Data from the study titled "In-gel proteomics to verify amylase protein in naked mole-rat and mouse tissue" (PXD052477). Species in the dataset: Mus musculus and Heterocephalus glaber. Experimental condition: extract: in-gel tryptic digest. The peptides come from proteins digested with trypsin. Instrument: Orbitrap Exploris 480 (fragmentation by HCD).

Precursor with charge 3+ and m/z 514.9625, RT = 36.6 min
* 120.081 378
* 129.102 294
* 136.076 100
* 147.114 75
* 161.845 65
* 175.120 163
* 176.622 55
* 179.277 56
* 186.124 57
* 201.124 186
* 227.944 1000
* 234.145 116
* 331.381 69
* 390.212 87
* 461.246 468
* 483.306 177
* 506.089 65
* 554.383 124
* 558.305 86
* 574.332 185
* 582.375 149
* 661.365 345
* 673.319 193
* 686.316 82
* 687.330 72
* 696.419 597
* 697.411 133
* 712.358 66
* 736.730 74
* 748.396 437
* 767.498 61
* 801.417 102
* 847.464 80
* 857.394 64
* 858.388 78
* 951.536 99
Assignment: GRGVIVNVSSIASQR (99%)
Mods: none | Error: +1.2 ppm | Matched intensity: 48% | Precursor neutral mass: 1541.866 Da | Residues the ladder does not order: G1-I5, S13-Q14
Peak labels:
- 696.419: b(7)
- 461.246: y(4)
- 748.396: y(7)
- 661.365: y(6)
- 201.124: int SI
- 574.332: y(5)
- 483.306: b(5)
- 175.120: y(1)
- 582.375: b(6)
- 554.383: a(6)
- 951.536: b(10)-H2O
- 390.212: y(3)
- 847.464: y(8)